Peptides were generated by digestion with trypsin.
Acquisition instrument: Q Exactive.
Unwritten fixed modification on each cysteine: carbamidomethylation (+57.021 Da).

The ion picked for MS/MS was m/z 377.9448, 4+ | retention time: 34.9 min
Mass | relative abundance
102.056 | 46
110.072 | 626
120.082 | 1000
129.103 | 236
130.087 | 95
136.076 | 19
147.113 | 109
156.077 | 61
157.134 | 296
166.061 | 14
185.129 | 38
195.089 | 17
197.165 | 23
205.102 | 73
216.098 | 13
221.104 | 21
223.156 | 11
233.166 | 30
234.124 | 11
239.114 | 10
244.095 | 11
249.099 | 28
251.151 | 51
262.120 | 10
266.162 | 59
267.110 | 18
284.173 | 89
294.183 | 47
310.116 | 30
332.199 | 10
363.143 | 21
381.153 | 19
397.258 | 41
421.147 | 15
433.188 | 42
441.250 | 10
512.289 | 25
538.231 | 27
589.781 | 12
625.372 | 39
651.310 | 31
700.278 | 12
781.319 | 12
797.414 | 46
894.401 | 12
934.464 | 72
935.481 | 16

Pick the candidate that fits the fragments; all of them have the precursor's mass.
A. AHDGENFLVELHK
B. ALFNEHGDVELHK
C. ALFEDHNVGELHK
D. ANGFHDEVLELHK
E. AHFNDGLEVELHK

B, sequence ALFNEHGDVELHK. For the b and y ions, the match counts are 5 for A, 7 for B, 5 for C, 3 for D and 4 for E.

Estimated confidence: 99%
What each peak is: imm(E) = 102.056, imm(H) = 110.072, imm(F) = 120.082, y1-H2O = 129.103, y1-NH3 = 130.087, y1 = 147.113, a2 = 157.134, b2 = 185.129, int HG = 195.089, int NE-CO = 216.098, int LH-CO = 223.156, int FN-CO = 234.124, int EH-CO = 239.114, int NE = 244.095, int EH-H2O = 249.099, int LH = 251.151, int FN = 262.120, y2-H2O = 266.162, int EH = 267.110, y2 = 284.173, int HGD = 310.116, b3 = 332.199, int NEH-H2O = 363.143, int NEH = 381.153, y3 = 397.258, y5 = 625.372, y7 = 797.414